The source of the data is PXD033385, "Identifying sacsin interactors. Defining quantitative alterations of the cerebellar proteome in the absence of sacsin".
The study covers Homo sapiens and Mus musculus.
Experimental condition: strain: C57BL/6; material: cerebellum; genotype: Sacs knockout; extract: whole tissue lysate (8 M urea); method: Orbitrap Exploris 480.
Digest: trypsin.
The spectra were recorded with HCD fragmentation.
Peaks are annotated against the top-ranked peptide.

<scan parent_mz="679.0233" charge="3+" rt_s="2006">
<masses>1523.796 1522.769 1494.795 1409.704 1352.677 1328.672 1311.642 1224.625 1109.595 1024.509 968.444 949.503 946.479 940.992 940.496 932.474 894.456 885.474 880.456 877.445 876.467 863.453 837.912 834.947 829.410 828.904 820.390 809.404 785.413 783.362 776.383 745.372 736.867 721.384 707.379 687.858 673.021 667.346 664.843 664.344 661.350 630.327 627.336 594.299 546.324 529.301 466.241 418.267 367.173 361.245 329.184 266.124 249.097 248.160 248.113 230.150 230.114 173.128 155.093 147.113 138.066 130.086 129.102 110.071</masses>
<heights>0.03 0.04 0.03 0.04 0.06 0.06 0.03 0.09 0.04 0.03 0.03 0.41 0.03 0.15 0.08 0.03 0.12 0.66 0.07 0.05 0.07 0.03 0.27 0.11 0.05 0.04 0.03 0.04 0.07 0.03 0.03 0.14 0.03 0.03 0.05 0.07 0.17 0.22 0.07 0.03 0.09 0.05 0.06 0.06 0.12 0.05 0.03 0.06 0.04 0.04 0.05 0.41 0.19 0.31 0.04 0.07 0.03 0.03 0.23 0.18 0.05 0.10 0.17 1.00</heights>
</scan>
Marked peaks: 147.113 -> y1 +K, 248.160 -> y2 +T, 361.245 -> y3 +L, 418.267 -> y4 +G, 546.324 -> y5 +Q, 661.350 -> y6 +D, 776.383 -> y7 +D, 946.479 -> y9 +GL, 1328.672 -> y12 +PRE, 664.843 -> y12^2, 721.384 -> y13^2 +L, 785.413 -> y14^2 +Q, 834.947 -> y15^2 +V, 885.474 -> y16^2 +T, 949.503 -> y17^2 +Q, 266.124 -> b2 +HQ, 367.173 -> b3 +T, 466.241 -> b4 +V, 594.299 -> b5 +Q, 707.379 -> b6 +L, 687.858 -> b12^2, 745.372 -> b13^2 +D, 809.404 -> b14^2 +Q, 837.912 -> b15^2 +G, 894.456 -> b16^2 +L, 129.102 -> y1-H2O, 130.086 -> y1-NH3, 230.150 -> y2-H2O, 529.301 -> y5-NH3, 1311.642 -> y12-NH3, 876.467 -> y16-H2O^2, 940.496 -> y17-H2O^2, 940.992 -> y17-NH3^2, 248.113 -> b2-H2O, 249.097 -> b2-NH3, 736.867 -> b13-NH3^2, 828.904 -> b15-H2O^2, 673.021 -> prec-H2O^3, 230.114 -> int. QT, 329.184 -> int. QTV, 110.071 -> imm H, 829.410 -> b15-H2O^2+i
Call: HQTVQLPREGLDDQGLTK (99%)
Theoretical neutral mass: 2034.0494 Da
Error: -0.7 ppm
Share of listed intensity explained: 82%
Bond coverage: 14 of 17
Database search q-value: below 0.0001
Precursor neutral mass: 2034.048 Da
Order not fixed by the main ion series: P7-E9, G10-L11